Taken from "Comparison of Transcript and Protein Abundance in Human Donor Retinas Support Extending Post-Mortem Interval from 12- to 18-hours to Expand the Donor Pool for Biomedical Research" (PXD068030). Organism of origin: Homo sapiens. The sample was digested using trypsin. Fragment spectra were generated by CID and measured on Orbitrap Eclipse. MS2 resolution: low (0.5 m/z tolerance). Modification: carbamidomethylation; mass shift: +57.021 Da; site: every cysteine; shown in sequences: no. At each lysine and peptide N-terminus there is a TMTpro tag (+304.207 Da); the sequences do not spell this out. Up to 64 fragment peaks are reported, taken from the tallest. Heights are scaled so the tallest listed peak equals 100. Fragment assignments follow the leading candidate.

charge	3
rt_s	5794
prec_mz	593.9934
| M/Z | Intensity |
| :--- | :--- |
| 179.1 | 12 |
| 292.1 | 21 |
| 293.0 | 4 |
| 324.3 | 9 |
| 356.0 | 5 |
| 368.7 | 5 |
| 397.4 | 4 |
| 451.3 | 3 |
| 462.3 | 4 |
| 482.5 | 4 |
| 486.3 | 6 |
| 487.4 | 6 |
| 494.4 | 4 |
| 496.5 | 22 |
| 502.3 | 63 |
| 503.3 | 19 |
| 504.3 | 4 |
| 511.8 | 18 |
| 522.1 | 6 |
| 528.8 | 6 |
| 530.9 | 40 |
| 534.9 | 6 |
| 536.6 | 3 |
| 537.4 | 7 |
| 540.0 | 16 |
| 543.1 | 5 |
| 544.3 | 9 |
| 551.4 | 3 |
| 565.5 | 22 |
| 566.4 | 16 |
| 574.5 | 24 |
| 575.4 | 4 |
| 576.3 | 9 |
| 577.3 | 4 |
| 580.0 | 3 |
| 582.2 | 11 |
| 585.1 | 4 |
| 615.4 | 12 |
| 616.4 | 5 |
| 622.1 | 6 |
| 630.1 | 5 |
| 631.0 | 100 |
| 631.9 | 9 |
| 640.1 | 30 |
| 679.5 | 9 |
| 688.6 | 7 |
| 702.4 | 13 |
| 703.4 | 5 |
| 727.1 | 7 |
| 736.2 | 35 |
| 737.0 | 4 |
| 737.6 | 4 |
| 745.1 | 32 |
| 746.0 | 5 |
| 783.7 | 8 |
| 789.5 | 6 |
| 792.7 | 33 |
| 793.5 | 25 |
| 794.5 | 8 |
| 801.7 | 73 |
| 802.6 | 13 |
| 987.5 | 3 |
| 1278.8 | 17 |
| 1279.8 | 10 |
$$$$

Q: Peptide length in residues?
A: Residues: 14.

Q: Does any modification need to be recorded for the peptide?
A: No, none.

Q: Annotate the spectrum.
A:
631.0 b10-18^2
801.7 b13^2
502.3 y4
530.9 b8-18^2
736.2 b12-18^2
792.7 b13-18^2
745.1 b12^2
640.1 b10^2
574.5 b9-18^2
496.5 b7^2
292.1 y2
503.3 y4 iso1
1278.8 b10
540.0 b8^2
702.4 y6
615.4 y5
179.1 y1
1279.8 b10 iso1
679.5 b3 or b11-18^2
688.6 b11^2
789.5 y7
703.4 y6 iso1
616.4 y5 iso1
987.5 y9

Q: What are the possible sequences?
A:
* FNIGGPTSSIPILC - 0.99

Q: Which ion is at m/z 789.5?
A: The signal at m/z 789.5 corresponds to y7, namely the last 7 residues (SSIPILC), charge 1+.

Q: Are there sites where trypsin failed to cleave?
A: None present.

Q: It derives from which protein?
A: Retinol-binding protein 3 (RBP3, P10745), residues 1083 to 1096.

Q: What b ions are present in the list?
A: b7, b8, b10, b11, b12 and b13.